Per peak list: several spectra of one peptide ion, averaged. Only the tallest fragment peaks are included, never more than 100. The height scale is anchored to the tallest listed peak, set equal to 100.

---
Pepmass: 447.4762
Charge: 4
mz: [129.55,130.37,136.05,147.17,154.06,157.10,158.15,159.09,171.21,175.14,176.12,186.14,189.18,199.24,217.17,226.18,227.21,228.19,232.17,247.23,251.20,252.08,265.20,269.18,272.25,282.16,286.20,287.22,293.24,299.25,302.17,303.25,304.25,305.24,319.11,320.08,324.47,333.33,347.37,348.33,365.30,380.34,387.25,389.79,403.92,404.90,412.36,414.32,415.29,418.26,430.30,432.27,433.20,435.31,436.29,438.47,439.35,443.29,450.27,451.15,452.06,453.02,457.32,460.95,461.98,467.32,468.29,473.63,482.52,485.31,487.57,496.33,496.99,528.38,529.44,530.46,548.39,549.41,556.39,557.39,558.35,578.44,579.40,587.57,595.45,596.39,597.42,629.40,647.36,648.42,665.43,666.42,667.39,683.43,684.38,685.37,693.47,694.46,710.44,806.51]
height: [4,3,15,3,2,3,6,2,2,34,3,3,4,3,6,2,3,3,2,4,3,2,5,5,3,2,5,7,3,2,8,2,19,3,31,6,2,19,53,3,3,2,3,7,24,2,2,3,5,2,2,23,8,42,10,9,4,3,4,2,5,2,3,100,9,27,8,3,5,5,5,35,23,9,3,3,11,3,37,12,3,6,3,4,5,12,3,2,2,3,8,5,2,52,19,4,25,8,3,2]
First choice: REQAAHLNAISEYER (confidence 0.99)
Molecular formula: C75H119N25O26
Calculated monoisotopic mass: 1785.8758 Da
Stretches of unproven order: R1-Q3
Peaks accounted for: 460.95: b8^2 | 347.37: b6^2 | 683.43: y5 | 435.31: y11^3 | 556.39: b5 | 496.33: b9^2 | 175.14: y1 | 467.32: y3 | 693.47: b6 | 403.92: b7^2 | 304.25: y2 | 684.38: y5 13C | 136.05: imm(Y) | 557.39: b5 13C | 596.39: y4 | 528.38: a5 | 694.46: b6 13C | 485.31: b4 | 597.42: y4 13C | 414.32: b3 | 806.51: b7

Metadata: The analysed material came from Zea mays. Fragmentation = HCD. Fragment m/z values are accurate only to about 0.5.